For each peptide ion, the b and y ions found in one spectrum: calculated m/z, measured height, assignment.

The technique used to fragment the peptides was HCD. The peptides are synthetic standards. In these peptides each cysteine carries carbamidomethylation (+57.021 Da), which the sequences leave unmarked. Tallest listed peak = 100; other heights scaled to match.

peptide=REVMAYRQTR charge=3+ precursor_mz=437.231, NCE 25
175.1190 28 y1
258.6336 5 b4++
276.1666 8 y2
286.1510 5 b2
294.1521 4 b5++
385.2194 40 b3
404.2252 23 y3
453.7343 22 b7++
463.2373 7 y7++
512.7715 26 y8++
516.2599 44 b4
517.7637 13 b8++
568.2875 43 b9++
577.2928 100 y9++
587.2970 44 b5
750.3604 7 b6

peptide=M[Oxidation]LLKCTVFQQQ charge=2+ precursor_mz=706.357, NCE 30
147.0764 100 y1
261.1267 45 b2
275.1350 56 y2
374.2108 63 b3
403.1936 12 y3
505.2641 20 b8++
662.3364 14 b5
763.3841 22 b6
862.4525 68 b7
1009.5209 53 b8
1038.5037 15 y8
1137.5795 33 b9

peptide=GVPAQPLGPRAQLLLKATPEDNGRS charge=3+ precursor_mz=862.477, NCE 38
157.0972 7 b2
254.1499 10 b3
262.1510 2 y2
319.1725 6 y3
325.1870 12 b4
387.6725 8 y7++
433.2154 91 y4
453.2456 4 b5
537.7623 6 y10++
548.2423 20 y5
677.2849 6 y6
774.3376 86 y7
875.3854 36 y8
933.5132 5 y17++
946.4225 65 y9
962.0240 9 y18++
1018.5660 7 y19++
1067.0924 100 y20++
1074.5175 27 y10
1131.1217 10 y21++
1166.6403 19 y22++
1215.1666 25 y23++
1300.6855 4 y12
1398.8217 3 b14
1413.7697 3 y13
1511.9056 2 b15
1612.8654 2 y15

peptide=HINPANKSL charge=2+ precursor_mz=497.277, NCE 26
110.0706 27 imm(H)
132.1019 3 y1
219.1339 29 y2
231.6266 2 b4++
251.1503 90 b2
267.1452 3 b5++
315.1845 2 y6++
347.2289 13 y3
365.1932 36 b3
388.2141 11 b7++
431.7301 69 b8++
461.2718 7 y4
532.3090 3 y5
533.2831 39 b5
629.3617 43 y6
647.3260 49 b6
743.4046 100 y7
775.4210 35 b7
856.4887 20 y8

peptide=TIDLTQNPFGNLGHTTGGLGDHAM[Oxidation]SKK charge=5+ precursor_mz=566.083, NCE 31
147.1128 23 y1
215.1390 36 b2
275.2078 2 y2
330.1660 40 b3
359.1892 13 y6++
362.2398 3 y3
440.2188 7 y13+++
443.2500 13 b4
445.2134 7 y8++
485.9052 1 y14+++
501.7555 2 y9++
504.9123 4 y15+++
509.2752 11 y4
530.2662 8 y10++
542.6070 2 y16+++
544.2977 10 b5
558.7770 9 y11++
580.3123 13 y5
580.6213 2 y17+++
599.6285 51 y18+++
609.3008 14 y12++
648.6512 29 y19+++
659.8246 16 y13++
672.3563 8 b6
681.0022 100 y20+++
717.3712 13 y6
728.3541 15 y14++
756.8648 17 y15++
786.3992 13 b7
813.4069 8 y16++
889.4196 8 y8
898.9390 22 y18++
972.4733 15 y19++
1020.9996 7 y20++
1116.5466 3 y11
1217.5942 2 y12

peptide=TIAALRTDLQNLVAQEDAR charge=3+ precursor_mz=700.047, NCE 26
175.1190 3 y1
215.1390 27 b2
246.1561 9 y2
286.1761 7 b3
309.6457 1 y5++
345.1643 3 y6++
357.2133 4 b4
361.1830 4 y3
394.6985 6 y7++
451.2405 2 y8++
470.2973 1 b5
478.2822 1 b9++
490.2256 8 y4
508.2620 1 y9++
542.3115 12 b10++
599.3329 46 b11++
618.2842 22 y5
626.3984 2 b6
655.8750 38 b12++
689.3213 100 y6
705.4092 4 b13++
740.9277 1 b14++
788.3897 71 y7
814.9212 4 y14++
842.4730 6 b8
869.4783 5 b16++
871.4632 5 y15++
901.4738 9 y8
906.9818 11 y16++
942.5003 87 y17++
955.5571 12 b9
1015.5167 13 y9
1083.6157 13 b10
1143.5753 1 y10
1197.6586 15 b11
1310.7427 8 b12
1409.8110 1 b13
1480.8481 1 b14

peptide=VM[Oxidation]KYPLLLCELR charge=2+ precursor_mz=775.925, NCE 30
175.1190 3 y1
247.1111 19 b2
288.2030 4 y2
375.2061 11 b3
507.2943 4 y8++
538.2694 22 b4
577.2762 3 y4
588.8259 2 y9++
652.8734 10 y10++
690.3604 5 y5
726.3911 6 y11++
803.4444 5 y6
916.5284 3 y7
1013.5812 100 y8
1176.6445 28 y9
1304.7395 15 y10

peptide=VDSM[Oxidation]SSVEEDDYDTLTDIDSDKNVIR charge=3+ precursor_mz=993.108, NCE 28
175.1190 39 y1
215.1026 14 b2
302.1347 100 b3
587.8068 8 y10++
629.4093 9 y5
638.3306 12 y11++
745.3965 23 y13++
802.9099 13 y14++
831.4683 16 y7
884.4416 35 y15++
941.9551 22 y16++
946.4952 41 y8
999.4686 35 y17++
1059.5793 23 y9
1063.9899 47 y18++
1128.5111 87 y19++
1174.6062 19 y10
1178.0453 38 y20++
1221.5614 33 y21++
1265.0774 50 y22++
1275.6539 32 y11

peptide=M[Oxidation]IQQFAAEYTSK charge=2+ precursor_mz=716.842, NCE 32
147.1128 21 y1
234.1448 48 y2
261.1267 78 b2
335.1925 59 y3
389.1853 82 b3
458.7242 2 y8++
498.2558 78 y4
517.2439 19 b4
522.7535 1 y9++
586.7828 2 y10++
627.2985 49 y5
664.3123 12 b5
698.3356 79 y6
735.3494 5 b6
769.3727 99 y7
806.3865 2 b7
916.4411 100 y8
935.4291 3 b8
1044.4996 54 y9
1172.5582 56 y10
1285.6423 8 y11

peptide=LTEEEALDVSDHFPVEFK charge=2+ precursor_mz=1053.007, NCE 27
294.1812 59 y2
619.3450 85 y5
673.3039 44 b6
766.4134 43 y6
901.4149 33 b8
903.4723 37 y7
945.9415 42 y16++
996.4653 67 y17++
1105.5312 95 y9
1204.5997 40 y10
1319.6266 100 y11
1432.7107 59 y12
1486.6697 53 b13
1503.7478 36 y13
1632.7904 34 y14

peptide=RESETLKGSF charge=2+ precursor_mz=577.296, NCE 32
166.0863 22 y1
253.1183 11 y2
286.1510 2 b2
302.1403 1 b5++
310.1397 5 y3
358.6823 1 b6++
373.1830 1 b3
422.7298 4 b7++
438.2347 25 y4
451.2405 37 b8++
494.7565 52 b9++
502.2256 11 b4
551.3188 3 y5
603.2733 31 b5
652.3665 3 y6
716.3574 100 b6
781.4091 1 y7
844.4523 36 b7
868.4411 1 y8
901.4738 6 b8
988.5058 1 b9
997.4836 1 y9

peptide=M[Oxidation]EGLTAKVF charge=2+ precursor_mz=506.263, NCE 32
166.0863 100 y1
265.1547 53 y2
277.0853 91 b2
334.1067 76 b3
393.2496 55 y3
447.1908 14 b4
464.2867 51 y4
548.2385 13 b5
565.3344 56 y5
619.2756 23 b6
678.4185 13 y6
735.4399 59 y7
747.3705 9 b7
846.4390 22 b8
864.4825 18 y8

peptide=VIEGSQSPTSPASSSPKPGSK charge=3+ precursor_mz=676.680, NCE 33
147.1128 6 y1
213.1598 71 b2
234.1448 5 y2
291.1663 3 y3
307.1870 2 y6++
342.2024 11 b3
350.7030 2 y7++
388.2191 64 y4
399.2238 3 b4
437.7351 6 y9++
473.2536 3 y10++
486.2558 3 b5
516.3140 2 y5
521.7800 38 y11++
565.2960 23 y12++
613.3668 35 y6
615.8199 7 y13++
664.3463 100 y14++
700.3988 16 y7
707.8622 57 y15++
771.8915 7 y16++
787.4308 18 y8
815.4076 11 y17++
843.9183 29 y18++
874.4629 34 y9
899.4469 20 b9
908.4396 29 y19++
941.4631 3 b20++
945.5000 14 y10
986.4789 3 b10
1042.5527 77 y11
1129.5848 18 y12
1230.6324 9 y13
1327.6852 42 y14
1414.7173 11 y15